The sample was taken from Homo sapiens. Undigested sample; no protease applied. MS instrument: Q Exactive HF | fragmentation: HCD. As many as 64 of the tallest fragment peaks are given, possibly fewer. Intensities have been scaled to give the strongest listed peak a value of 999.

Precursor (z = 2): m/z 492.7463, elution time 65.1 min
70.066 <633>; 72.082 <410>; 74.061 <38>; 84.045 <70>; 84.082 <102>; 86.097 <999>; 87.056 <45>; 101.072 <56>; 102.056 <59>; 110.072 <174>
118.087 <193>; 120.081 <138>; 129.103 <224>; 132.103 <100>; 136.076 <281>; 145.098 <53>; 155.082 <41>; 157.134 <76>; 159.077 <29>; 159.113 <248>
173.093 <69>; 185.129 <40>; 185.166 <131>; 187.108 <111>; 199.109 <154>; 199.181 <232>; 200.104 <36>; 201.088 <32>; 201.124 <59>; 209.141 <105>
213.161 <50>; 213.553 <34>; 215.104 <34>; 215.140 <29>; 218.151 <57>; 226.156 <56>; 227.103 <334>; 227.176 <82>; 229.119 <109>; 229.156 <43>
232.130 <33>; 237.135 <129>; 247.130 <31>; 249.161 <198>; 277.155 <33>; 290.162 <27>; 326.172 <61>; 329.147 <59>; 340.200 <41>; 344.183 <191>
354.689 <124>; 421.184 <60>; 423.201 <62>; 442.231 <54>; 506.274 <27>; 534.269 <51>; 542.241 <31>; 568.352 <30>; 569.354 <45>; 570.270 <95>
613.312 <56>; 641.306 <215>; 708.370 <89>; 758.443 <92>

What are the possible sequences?
HVADFAPEV
Estimated probability: 99%

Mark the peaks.
  118.087 y1+ +V
  247.130 y2+ +E
  344.183 y3+ +P
  237.135 b2+ +HV
  423.201 b4+ +AD
  570.270 b5+ +F
  641.306 b6+ +A
  229.119 y2-H2O+
  326.172 y3-H2O+
  290.162 b3-H2O+
  209.141 a2+
  613.312 a6+
  70.066 imm(P)
  72.082 imm(V)
  84.045 imm(E-H2O)
  102.056 imm(E)
  110.072 imm(H)
  120.081 imm(F)

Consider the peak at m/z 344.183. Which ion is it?
Identity of m/z 344.183: y3+ - the last 3 residues (PEV), charge 1+.

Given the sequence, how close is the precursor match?
The computed m/z is 492.7429; the error is therefore +6.9 ppm.